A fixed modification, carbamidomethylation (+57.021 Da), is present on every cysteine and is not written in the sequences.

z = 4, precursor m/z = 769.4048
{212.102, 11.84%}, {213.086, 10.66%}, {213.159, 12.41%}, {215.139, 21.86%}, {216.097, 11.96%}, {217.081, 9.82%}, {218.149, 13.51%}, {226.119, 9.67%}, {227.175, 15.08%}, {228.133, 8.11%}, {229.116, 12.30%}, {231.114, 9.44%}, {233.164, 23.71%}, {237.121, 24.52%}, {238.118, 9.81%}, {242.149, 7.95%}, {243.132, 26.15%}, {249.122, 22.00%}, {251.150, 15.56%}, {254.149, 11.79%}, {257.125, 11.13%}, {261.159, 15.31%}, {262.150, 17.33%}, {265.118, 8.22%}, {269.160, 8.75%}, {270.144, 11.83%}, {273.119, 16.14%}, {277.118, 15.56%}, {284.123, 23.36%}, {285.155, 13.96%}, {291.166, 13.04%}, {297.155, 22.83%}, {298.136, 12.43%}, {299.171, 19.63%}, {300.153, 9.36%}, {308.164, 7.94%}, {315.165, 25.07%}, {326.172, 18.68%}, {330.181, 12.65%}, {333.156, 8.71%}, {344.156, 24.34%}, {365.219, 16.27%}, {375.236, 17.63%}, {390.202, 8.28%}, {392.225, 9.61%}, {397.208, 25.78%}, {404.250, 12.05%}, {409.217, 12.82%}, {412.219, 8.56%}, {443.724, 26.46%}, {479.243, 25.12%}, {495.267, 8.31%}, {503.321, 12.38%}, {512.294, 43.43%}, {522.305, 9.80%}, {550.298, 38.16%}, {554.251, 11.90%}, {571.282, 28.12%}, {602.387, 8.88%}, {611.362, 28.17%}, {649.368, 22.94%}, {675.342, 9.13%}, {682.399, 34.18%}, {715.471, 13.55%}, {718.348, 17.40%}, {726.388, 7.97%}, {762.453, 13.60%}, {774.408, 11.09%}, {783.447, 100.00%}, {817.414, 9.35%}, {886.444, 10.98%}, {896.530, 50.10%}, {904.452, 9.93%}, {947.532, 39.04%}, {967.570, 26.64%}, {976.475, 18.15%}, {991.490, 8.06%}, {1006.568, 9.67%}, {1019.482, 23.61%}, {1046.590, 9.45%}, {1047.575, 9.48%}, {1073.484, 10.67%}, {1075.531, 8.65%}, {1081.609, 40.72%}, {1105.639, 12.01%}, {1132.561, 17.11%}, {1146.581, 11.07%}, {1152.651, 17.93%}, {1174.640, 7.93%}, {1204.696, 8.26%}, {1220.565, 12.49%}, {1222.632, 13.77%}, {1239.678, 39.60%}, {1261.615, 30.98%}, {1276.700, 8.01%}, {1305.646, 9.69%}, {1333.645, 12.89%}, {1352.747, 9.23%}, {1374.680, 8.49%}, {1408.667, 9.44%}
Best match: NSIDAVSDRDFLLEFLSANAITAVHLSR, probability 99%
Modified residues: none | Matched intensity: 39% | Bond coverage: 16 of 27
Explained peaks: [(257.125, "internal ANA"), (262.150, "y2"), (273.119, "internal SAN"), (297.155, "b3-H2O"), (298.136, "b3-NH3"), (299.171, "internal NAI"), (300.153, "internal IDA"), (315.165, "b3"), (344.156, "internal SANA"), (375.236, "y3"), (390.202, "internal LEF"), (392.225, "y7²⁺"), (409.217, "internal TAVH"), (495.267, "y4-NH3"), (512.294, "y4"), (611.362, "y5"), (682.399, "y6"), (783.447, "y7"), (896.530, "y8"), (967.570, "y9"), (1073.484, "b10"), (1081.609, "y10"), (1146.581, "b21²⁺"), (1152.651, "y11"), (1220.565, "b11"), (1239.678, "y12"), (1305.646, "a12"), (1333.645, "b12"), (1352.747, "y13")]

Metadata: Digest: trypsin. Precursor fragmentation: HCD.